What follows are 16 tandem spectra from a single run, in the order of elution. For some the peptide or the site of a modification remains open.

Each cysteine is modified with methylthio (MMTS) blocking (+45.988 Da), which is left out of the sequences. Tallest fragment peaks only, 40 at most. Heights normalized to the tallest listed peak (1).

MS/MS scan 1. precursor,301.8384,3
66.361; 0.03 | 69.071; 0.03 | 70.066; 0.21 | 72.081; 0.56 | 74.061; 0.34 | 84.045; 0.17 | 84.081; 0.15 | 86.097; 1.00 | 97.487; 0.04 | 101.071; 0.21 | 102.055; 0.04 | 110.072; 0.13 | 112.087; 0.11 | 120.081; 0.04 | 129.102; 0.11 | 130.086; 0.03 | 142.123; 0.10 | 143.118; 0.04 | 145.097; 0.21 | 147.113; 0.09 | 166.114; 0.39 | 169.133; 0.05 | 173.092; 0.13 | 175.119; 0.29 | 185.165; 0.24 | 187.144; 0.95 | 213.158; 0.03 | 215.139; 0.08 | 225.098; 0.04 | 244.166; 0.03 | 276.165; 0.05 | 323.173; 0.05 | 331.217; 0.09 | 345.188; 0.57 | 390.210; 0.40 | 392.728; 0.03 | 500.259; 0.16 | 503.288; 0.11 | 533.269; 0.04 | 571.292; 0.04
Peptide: TITAADRR [fair]
Ion assignments: a1 at 74.061, L/I immonium at 86.097, R-NH3 immonium at 112.087, int(TA-CO) at 145.097, y2(2+) at 166.114, int(TA) at 173.092, y1 at 175.119, a2 at 187.144, b2 at 215.139, y2 at 331.217, y6(2+) at 345.188, y7-H2O(2+) at 392.728, y4-NH3 at 500.259, y5-NH3 at 571.292

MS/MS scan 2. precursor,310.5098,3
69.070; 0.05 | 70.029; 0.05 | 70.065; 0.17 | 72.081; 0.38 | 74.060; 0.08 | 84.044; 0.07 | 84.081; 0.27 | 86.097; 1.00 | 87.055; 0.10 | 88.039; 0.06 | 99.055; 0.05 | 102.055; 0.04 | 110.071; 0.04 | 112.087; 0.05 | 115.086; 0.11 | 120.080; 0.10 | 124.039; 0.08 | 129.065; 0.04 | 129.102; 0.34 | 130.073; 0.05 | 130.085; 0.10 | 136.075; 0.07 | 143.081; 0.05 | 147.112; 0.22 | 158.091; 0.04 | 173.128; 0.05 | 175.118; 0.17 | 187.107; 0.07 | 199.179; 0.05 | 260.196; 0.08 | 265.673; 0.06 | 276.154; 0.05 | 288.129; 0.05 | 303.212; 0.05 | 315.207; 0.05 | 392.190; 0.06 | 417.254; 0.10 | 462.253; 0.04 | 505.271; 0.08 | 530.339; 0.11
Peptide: NADVLNKR [firm]
PTMs: none
Error: -1.6 ppm
Cleavages seen: 5 of 7
Ion assignments: V immonium at 72.081, K-NH3 immonium at 84.081, L/I immonium at 86.097, a1 at 87.055, D immonium at 88.039, R-NH3 immonium at 112.087, a2 at 158.091, y1 at 175.118, y4(2+) at 265.673, y2 at 303.212, y5(2+) at 315.207, y3 at 417.254, y4 at 530.339

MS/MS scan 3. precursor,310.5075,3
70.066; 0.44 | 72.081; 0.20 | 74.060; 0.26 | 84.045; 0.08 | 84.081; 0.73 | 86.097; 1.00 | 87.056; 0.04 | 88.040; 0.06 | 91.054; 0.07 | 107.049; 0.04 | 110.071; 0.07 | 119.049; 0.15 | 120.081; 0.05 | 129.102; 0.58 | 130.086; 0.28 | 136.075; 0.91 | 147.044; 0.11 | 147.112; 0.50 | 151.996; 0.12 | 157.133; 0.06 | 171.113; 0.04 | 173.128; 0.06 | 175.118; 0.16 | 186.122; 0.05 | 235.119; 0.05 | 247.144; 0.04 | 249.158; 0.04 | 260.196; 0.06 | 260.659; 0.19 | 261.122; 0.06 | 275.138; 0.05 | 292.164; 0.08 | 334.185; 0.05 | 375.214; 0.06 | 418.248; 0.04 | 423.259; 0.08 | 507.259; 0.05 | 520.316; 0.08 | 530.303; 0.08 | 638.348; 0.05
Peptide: YKTNLYK [good]
PTMs: none
Error: -1.2 ppm
Cleavages seen: 3 of 6
Ion assignments: y1(2+) at 74.060, K-NH3 immonium at 84.081, L/I immonium at 86.097, N immonium at 87.056, y1-H2O at 129.102, y1-NH3 at 130.086, Y immonium at 136.075, y1 at 147.112, b2-NH3 at 275.138, b2 at 292.164, y6-NH3(2+) at 375.214, y3 at 423.259, b4 at 507.259, y5 at 638.348

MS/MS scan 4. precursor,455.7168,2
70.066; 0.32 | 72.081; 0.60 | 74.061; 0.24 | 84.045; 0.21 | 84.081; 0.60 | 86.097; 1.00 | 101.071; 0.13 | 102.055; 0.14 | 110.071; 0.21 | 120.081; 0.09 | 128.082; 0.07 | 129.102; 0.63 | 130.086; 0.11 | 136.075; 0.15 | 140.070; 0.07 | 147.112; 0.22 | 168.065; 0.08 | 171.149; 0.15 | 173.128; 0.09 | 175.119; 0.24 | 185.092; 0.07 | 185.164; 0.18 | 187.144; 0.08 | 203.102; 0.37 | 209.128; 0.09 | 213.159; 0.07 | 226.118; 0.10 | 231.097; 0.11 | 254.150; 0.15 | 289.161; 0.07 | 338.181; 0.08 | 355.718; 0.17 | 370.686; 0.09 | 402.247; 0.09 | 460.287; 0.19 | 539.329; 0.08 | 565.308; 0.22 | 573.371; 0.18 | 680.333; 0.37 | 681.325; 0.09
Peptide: TEDYLNR [firm]
PTMs: none
Error: -0.2 ppm
Cleavages seen: 5 of 6
Ion assignments: a1 at 74.061, E-H2O immonium at 84.045, L/I immonium at 86.097, E immonium at 102.055, Y immonium at 136.075, y1 at 175.119, a2 at 203.102, b2 at 231.097, y2 at 289.161, y3 at 402.247, y4 at 565.308, y5 at 680.333

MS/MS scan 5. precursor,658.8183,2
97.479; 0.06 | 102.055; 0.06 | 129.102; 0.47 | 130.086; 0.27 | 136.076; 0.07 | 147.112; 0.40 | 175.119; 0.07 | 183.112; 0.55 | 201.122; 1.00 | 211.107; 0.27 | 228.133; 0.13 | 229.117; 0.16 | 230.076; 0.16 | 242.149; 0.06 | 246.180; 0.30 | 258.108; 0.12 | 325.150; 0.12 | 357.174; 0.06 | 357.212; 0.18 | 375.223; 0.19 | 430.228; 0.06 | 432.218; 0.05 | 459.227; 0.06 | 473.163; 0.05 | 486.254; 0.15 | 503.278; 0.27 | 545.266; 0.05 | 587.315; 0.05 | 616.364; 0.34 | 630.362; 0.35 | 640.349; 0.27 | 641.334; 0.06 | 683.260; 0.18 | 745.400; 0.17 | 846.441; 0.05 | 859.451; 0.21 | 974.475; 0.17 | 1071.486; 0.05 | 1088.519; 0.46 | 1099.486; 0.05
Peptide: EVNDNEIQEVK [firm]
PTMs: none
Error: -2.7 ppm
Cleavages seen: 9 of 10
Ion assignments: a1 at 102.055, y1-H2O at 129.102, y1-NH3 at 130.086, y1 at 147.112, a2 at 201.122, b2-H2O at 211.107, b2 at 229.117, int(ND) at 230.076, int(IQ) at 242.149, y2 at 246.180, int(QE) at 258.108, b3-H2O at 325.150, int(NEI) at 357.174, y3-H2O at 357.212, y3 at 375.223, y7(2+) at 430.228, int(NDNE) at 473.163, y4-NH3 at 486.254, y4 at 503.278, y5 at 616.364, b6-H2O at 683.260, y6 at 745.400, y7 at 859.451, y8 at 974.475, y9-NH3 at 1071.486, y9 at 1088.519

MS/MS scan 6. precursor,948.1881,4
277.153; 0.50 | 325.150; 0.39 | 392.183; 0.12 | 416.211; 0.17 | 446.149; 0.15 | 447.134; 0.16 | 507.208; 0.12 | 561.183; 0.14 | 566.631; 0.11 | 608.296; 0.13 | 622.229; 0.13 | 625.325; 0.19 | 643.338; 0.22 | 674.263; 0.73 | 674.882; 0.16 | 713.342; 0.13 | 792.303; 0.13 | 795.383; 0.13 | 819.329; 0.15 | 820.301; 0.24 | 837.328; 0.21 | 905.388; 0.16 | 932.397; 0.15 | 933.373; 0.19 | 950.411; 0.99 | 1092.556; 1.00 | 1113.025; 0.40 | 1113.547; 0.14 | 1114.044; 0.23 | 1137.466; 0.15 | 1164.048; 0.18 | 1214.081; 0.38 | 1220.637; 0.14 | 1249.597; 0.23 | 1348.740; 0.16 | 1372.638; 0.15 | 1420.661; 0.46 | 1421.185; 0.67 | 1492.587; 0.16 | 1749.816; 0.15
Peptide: YLDDDTNIPSASATTSDNNTETDKKPSITSSSATNK [good]
PTMs: none
Error: -3.0 ppm
Cleavages seen: 14 of 35
Ion assignments: b2 at 277.153, b3 at 392.183, y4-NH3 at 416.211, int(DDTN) at 446.149, int(DDDT) at 447.134, b4 at 507.208, b5 at 622.229, y13(2+) at 674.882, y20(3+) at 713.342, y8 at 795.383, b7-H2O at 819.329, b7-NH3 at 820.301, b7 at 837.328, b8-H2O at 932.397, b8-NH3 at 933.373, b8 at 950.411, y11 at 1092.556, y21(2+) at 1113.025, y23(2+) at 1214.081, y12 at 1220.637, y24(2+) at 1249.597, y13 at 1348.740, y28(2+) at 1420.661

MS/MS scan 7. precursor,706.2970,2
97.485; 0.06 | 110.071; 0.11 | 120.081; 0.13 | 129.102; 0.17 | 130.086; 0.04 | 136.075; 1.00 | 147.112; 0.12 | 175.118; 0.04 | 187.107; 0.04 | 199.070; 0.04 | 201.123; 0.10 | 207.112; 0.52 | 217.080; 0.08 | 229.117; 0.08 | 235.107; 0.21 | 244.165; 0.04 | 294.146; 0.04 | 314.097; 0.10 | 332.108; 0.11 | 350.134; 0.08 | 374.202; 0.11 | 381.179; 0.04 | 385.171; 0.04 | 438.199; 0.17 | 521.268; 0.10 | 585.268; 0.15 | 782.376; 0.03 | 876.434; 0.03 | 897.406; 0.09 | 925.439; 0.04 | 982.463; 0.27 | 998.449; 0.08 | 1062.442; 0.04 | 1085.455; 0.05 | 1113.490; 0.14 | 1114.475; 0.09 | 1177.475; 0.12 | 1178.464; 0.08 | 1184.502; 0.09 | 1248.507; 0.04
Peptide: YADTDNFFGSM[Oxidation]K [firm]
PTMs: oxidation on M11
Error: +2.3 ppm
Cleavages seen: 8 of 11
Ion assignments: F immonium at 120.081, y1-H2O at 129.102, y1-NH3 at 130.086, Y immonium at 136.075, y1 at 147.112, int(DT-H2O) at 199.070, a2 at 207.112, int(DT) at 217.080, b2 at 235.107, y2 at 294.146, int(DTD-H2O) at 314.097, int(DTD) at 332.108, b3 at 350.134, y4-CH4SO at 374.202, y3 at 381.179, y4 at 438.199, y5-CH4SO at 521.268, y5 at 585.268, y7-CH4SO at 782.376, y8-CH4SO at 897.406, y9-CH4SO at 998.449, y9 at 1062.442, y10 at 1177.475, y11 at 1248.507

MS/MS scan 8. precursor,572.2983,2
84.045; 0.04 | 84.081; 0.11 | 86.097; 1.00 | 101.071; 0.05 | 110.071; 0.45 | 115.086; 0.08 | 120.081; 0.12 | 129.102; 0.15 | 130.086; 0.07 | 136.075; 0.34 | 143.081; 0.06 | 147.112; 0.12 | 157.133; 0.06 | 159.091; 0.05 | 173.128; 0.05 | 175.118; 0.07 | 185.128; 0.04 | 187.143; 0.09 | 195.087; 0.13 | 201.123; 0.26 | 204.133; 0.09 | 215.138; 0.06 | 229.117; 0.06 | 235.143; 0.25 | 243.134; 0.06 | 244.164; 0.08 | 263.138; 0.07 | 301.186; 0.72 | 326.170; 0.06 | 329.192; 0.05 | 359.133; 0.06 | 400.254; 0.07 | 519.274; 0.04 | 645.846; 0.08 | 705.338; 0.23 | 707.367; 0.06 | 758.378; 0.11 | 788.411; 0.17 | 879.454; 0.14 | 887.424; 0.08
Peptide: [Gln->pyro-Glu]-QITIGEAATEK [good]
PTMs: cyclisation to pyroglutamate on the N-terminus
Error: +0.1 ppm
Cleavages seen: 4 of 10
Ion assignments: a1 at 84.045, K-NH3 immonium at 84.081, L/I immonium at 86.097, Q immonium at 101.071, y1-H2O at 129.102, y1-NH3 at 130.086, y1 at 147.112, b3 at 326.170, y5 at 519.274, y7 at 705.338

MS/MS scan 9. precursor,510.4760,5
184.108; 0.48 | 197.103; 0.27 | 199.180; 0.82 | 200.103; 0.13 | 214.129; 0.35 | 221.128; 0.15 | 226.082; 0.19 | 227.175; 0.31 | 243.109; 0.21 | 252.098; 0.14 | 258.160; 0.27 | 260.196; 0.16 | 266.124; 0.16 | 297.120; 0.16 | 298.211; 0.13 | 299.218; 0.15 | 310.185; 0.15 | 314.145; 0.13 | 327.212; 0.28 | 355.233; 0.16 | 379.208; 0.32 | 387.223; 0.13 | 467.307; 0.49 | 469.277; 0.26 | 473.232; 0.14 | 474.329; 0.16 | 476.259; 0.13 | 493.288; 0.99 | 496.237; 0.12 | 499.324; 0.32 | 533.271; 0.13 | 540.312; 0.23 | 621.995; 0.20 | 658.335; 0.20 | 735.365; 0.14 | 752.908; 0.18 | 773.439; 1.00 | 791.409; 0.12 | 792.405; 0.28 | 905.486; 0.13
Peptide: IIQNAQQTFHIDHTKPSDLTIK [good]
PTMs: none
Error: -0.4 ppm
Cleavages seen: 8 of 21
Ion assignments: a2 at 199.180, int(AQ) at 200.103, b2 at 227.175, int(QN) at 243.109, y2 at 260.196, int(QNA) at 314.145, b3 at 355.233, y7(2+) at 387.223, b4 at 469.277, y4 at 474.329, b5 at 540.312, y13(2+) at 752.908, y7 at 773.439

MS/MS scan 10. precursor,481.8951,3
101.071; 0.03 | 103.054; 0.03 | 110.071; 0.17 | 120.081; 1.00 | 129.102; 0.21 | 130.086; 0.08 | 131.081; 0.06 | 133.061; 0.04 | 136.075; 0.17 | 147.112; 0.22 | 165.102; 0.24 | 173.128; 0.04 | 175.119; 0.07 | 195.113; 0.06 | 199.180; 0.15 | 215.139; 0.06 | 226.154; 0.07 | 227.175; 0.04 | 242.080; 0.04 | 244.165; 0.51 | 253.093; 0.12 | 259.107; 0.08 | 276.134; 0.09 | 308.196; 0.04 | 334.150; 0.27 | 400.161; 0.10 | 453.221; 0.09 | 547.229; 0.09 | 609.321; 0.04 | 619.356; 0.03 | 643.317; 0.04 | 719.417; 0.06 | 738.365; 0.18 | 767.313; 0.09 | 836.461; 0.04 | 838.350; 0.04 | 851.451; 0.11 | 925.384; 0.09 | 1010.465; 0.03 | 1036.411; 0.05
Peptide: FQSAGYFFHDPK [good]
PTMs: none
Error: +1.1 ppm
Cleavages seen: 5 of 11
Ion assignments: Q immonium at 101.071, H immonium at 110.071, F immonium at 120.081, y1-H2O at 129.102, y1-NH3 at 130.086, Y immonium at 136.075, y1 at 147.112, y2-H2O at 226.154, y2 at 244.165, int(HD) at 253.093, b2-NH3 at 259.107, b2 at 276.134, int(FHD) at 400.161, int(FFHD) at 547.229, y5 at 643.317, y8 at 1010.465

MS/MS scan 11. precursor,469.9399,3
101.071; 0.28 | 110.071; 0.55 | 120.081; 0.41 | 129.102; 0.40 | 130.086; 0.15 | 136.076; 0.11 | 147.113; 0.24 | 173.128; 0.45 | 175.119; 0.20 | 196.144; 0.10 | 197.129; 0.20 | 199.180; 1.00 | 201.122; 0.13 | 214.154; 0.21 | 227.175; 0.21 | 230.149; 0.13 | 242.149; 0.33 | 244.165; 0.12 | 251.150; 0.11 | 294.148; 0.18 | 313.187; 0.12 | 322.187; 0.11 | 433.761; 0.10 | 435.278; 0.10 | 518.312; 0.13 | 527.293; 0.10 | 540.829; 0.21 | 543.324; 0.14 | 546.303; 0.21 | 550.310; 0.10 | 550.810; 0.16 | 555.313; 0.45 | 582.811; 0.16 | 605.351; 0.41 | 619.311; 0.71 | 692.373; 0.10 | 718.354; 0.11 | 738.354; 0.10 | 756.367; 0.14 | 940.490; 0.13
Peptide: LLQLALHPVEM[Oxidation]K [firm]
PTMs: oxidation on M11
Error: +1.6 ppm
Cleavages seen: 7 of 11
Ion assignments: Q immonium at 101.071, H immonium at 110.071, y1-H2O at 129.102, y1-NH3 at 130.086, y1 at 147.113, a2 at 199.180, b2 at 227.175, y2-CH4SO at 230.149, y2 at 294.148, int(QLA) at 313.187, int(ALH) at 322.187, y9(2+) at 527.293, y5-CH4SO at 555.313, y10-NH3(2+) at 582.811, y5 at 619.311, y6-CH4SO at 692.373, y6-H2O at 738.354, y6 at 756.367, y8 at 940.490

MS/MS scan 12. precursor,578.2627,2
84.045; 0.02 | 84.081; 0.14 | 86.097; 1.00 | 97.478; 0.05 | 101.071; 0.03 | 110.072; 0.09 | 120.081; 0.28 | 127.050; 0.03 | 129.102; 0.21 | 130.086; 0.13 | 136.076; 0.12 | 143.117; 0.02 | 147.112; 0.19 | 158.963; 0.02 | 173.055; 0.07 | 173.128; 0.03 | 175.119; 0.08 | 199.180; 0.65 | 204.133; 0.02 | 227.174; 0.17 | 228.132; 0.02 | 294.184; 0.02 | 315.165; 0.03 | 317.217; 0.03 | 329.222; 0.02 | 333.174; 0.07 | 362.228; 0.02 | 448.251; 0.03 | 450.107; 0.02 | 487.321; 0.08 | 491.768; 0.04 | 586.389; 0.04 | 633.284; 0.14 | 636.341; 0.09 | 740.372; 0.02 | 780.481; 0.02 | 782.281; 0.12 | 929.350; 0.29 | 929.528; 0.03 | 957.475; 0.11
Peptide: LIFCGNEEGK [firm]
PTMs: only the fixed ones
Error: +0.7 ppm
Cleavages seen: 6 of 9
Ion assignments: E-H2O immonium at 84.045, K-NH3 immonium at 84.081, L/I immonium at 86.097, F immonium at 120.081, y1-H2O at 129.102, y1-NH3 at 130.086, y1 at 147.112, a2 at 199.180, y2 at 204.133, b2 at 227.174, y3-H2O at 315.165, y3 at 333.174, int(CGNE) at 450.107, y6 at 633.284, y7 at 782.281, y8 at 929.350

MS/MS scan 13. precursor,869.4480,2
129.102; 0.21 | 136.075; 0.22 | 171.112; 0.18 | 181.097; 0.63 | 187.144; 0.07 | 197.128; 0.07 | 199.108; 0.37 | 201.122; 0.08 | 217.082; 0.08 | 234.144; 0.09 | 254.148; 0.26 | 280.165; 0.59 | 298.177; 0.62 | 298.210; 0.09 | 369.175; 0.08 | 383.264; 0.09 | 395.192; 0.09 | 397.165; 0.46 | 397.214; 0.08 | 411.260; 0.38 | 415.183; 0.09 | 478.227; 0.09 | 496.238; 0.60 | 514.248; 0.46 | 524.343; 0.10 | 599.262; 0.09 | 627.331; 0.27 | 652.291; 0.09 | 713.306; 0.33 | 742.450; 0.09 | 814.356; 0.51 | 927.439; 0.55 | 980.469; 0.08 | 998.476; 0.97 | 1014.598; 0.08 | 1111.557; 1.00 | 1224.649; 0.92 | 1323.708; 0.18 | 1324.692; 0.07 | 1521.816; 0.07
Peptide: TDPTVIIALTNSDYSK [firm]
PTMs: none
Error: -1.0 ppm
Cleavages seen: 10 of 15
Ion assignments: y1-H2O at 129.102, Y immonium at 136.075, int(PT-CO) at 171.112, int(PT-H2O) at 181.097, int(PT) at 199.108, int(TV) at 201.122, b2 at 217.082, y2 at 234.144, int(PTV-H2O) at 280.165, int(PTV) at 298.177, int(IIA) at 298.210, b4-H2O at 397.165, int(PTVI) at 411.260, b4 at 415.183, b5-H2O at 496.238, b5 at 514.248, int(PTVII) at 524.343, y5 at 599.262, b6 at 627.331, y6 at 713.306, y7 at 814.356, y8 at 927.439, y9-H2O at 980.469, y9 at 998.476, y10 at 1111.557, y11 at 1224.649, y12 at 1323.708, y14 at 1521.816

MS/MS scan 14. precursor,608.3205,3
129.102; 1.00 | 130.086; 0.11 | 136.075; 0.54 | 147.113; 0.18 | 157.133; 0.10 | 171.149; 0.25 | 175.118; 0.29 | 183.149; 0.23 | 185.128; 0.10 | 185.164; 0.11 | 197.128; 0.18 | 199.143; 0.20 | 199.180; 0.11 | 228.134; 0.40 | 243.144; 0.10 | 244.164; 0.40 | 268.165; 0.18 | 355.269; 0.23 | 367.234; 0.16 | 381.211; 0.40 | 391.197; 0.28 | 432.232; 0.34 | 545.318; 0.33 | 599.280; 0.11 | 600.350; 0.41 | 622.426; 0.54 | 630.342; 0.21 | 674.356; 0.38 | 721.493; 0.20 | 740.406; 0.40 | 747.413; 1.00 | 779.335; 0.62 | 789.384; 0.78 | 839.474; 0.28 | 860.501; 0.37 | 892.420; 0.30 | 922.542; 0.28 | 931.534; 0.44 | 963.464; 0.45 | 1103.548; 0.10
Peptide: KTALSECIAIFNNKPK [firm]
PTMs: only the fixed ones
Error: -4.6 ppm
Cleavages seen: 8 of 15
Ion assignments: y1-H2O at 129.102, y1-NH3 at 130.086, y1 at 147.113, y2 at 244.164, y5 at 600.350, b6 at 630.342, y6 at 747.413, b7 at 779.335, y7 at 860.501, b8 at 892.420, y8 at 931.534, b9 at 963.464

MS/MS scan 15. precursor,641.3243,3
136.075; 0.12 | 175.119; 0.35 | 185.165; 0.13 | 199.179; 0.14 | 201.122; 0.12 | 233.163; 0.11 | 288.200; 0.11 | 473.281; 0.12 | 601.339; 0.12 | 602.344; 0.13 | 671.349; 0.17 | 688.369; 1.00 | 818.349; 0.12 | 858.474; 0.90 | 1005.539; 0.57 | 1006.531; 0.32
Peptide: AANDLACLVFGISQNAIR [good]
PTMs: only the fixed ones
Error: -2.0 ppm
Cleavages seen: 8 of 17
Ion assignments: y1 at 175.119, int(IS) at 201.122, y2 at 288.200, y4 at 473.281, y5 at 601.339, y6-NH3 at 671.349, y6 at 688.369, b8 at 818.349, y8 at 858.474, y9 at 1005.539

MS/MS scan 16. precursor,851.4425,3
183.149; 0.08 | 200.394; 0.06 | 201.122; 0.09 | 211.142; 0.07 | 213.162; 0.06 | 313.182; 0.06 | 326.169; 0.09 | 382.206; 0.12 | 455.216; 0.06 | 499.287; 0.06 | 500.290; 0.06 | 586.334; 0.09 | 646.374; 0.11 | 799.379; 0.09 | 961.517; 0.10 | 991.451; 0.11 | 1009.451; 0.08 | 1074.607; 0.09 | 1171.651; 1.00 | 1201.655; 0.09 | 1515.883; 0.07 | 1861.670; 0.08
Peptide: LSSSLCTVATMAAVPLDSLSADILK [good]
PTMs: only the fixed ones
Error: +4.3 ppm
Cleavages seen: 6 of 24
Ion assignments: int(PL-CO) at 183.149, b2 at 201.122, int(PL) at 211.142, int(PLD) at 326.169, y11(2+) at 586.334, y6 at 646.374, y9 at 961.517, b10-H2O at 991.451, b10 at 1009.451, y10 at 1074.607, y11 at 1171.651

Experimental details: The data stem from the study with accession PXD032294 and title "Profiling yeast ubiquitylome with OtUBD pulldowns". Organism: Saccharomyces cerevisiae. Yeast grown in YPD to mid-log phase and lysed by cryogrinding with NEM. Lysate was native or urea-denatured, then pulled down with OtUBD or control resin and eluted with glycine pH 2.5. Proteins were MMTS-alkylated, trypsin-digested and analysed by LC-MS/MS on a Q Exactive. Sample conditions: material: whole cell lysate, affinity pulldown eluate; medium: YPD; time: mid-exponential phase. Enzyme: trypsin. The spectra were recorded on Q Exactive.